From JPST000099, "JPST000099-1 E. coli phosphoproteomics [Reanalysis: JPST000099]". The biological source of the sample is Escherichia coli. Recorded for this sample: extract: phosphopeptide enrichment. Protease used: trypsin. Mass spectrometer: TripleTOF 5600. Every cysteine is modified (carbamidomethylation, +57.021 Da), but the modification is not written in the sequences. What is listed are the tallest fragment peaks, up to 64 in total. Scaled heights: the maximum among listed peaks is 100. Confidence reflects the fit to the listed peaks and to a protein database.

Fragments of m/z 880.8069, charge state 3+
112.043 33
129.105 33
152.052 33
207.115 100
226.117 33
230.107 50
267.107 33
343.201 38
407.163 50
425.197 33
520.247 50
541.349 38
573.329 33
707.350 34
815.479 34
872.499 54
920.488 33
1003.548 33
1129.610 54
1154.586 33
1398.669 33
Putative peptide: SFGDIPLVHGMPFISGIGIEALQNK [fairly high, 90%]
PTMs: none
Elemental formula: C121H190N30O34S
Monoisotopic mass: 2639.3781 Da
Precursor error: +7.8 ppm
Bond coverage: 7 of 24
Protein's organism: Escherichia coli
Order taken from the database: S1-D4, P6-M11, P12-I14, S15-I17, I19-E20, A21-K25
Annotation:
| m/z | ion |
|---|---|
| 207.12 | a2 |
| 872.50 | y8 |
| 1129.61 | y11 |
| 407.16 | b4 |
| 520.25 | b5 |
| 815.48 | y7 |
| 129.11 | y1-18 |
| 573.33 | y5 |
| 1003.55 | y19-18^2 |
| 1154.59 | b11 |